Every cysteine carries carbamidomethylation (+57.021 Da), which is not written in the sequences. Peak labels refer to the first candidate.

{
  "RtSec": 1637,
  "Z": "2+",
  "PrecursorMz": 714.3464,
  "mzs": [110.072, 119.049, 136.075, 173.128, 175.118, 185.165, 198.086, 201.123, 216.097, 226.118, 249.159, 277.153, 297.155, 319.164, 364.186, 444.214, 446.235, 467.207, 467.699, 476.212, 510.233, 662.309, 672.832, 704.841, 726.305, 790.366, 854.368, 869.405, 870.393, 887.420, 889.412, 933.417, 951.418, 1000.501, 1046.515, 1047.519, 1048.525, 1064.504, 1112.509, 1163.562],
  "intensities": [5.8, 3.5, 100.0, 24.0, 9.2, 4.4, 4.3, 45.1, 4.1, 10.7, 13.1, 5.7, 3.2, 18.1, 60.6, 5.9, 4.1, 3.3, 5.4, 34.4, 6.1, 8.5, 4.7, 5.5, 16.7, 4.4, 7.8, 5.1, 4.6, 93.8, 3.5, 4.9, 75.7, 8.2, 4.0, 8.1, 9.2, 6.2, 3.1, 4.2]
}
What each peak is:
175.118 → y1
510.233 → y4
726.305 → y6
854.368 → y7
951.418 → y8
476.212 → y8^2
1064.504 → y9
201.123 → b2
364.186 → b3
446.235 → y4-CH4SO
790.366 → y7-CH4SO
887.420 → y8-CH4SO
444.214 → y8-CH4SO^2
467.207 → y8-H2O^2
467.699 → y8-NH3^2
1000.501 → y9-CH4SO
1163.562 → y10-CH4SO
662.309 → y11-NH3^2
173.128 → a2
198.086 → int QS-H2O
216.097 → int QS
226.118 → int PQ
249.159 → int LY-CO
277.153 → int LY
136.075 → imm Y
Proposed peptides:
  SLYLPQSESM[+15.9949]TR: high
Modifications: oxidation on M10
Elemental formula: C60H98N16O22S
Theoretical neutral mass: 1426.6762 Da
Matched intensity: 86%
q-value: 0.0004
Observed mass: 1426.678 Da

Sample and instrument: Proteins were proteolysed with trypsin. Data were collected with HCD fragmentation on Q Exactive.